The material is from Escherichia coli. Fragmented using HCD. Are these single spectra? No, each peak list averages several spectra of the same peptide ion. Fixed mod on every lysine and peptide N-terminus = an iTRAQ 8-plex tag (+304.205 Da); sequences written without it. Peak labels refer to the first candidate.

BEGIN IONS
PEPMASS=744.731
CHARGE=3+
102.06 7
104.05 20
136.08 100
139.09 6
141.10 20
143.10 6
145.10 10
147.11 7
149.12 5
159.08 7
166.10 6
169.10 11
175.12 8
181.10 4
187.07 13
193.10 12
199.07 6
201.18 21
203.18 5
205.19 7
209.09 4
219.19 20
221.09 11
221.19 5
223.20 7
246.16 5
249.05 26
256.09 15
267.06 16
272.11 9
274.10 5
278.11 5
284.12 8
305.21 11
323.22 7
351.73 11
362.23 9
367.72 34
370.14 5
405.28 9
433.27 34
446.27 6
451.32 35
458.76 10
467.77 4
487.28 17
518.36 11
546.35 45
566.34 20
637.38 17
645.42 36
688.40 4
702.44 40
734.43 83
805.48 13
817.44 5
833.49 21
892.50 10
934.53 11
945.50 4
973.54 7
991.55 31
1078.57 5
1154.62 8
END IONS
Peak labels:
mz,ion
451.32,y1
566.34,y2
637.38,y3
734.43,y4
367.72,y4^2
805.48,y5
892.50,y6
1078.57,y8
362.23,b1
433.27,b2
546.35,b3
645.42,b4
702.44,b5
833.49,b6
934.53,b7
991.55,b8
1154.62,b9
973.54,b8-18
405.28,a2
518.36,a3
141.10,int(AP-28)
159.08,int(TG)
169.10,int(AP)
187.07,int(GE)
193.10,int(GY-28)
221.09,int(GY)
256.09,int(GES-18)
274.10,int(GES)
278.11,int(GYG)
284.12,int(PAD)
102.06,immonium E
104.05,immonium M
136.08,immonium Y
305.21,tag ion
Putative peptide: GAIVGMTGYGESAPADK
How sure: 0.99
Other contenders: nothing close
Modifications: only the fixed ones; Calculated mass: 2231.1717 Da; Bond coverage: 15 of 16; Organism: Escherichia coli; Order not shown by the fragments: G10-E11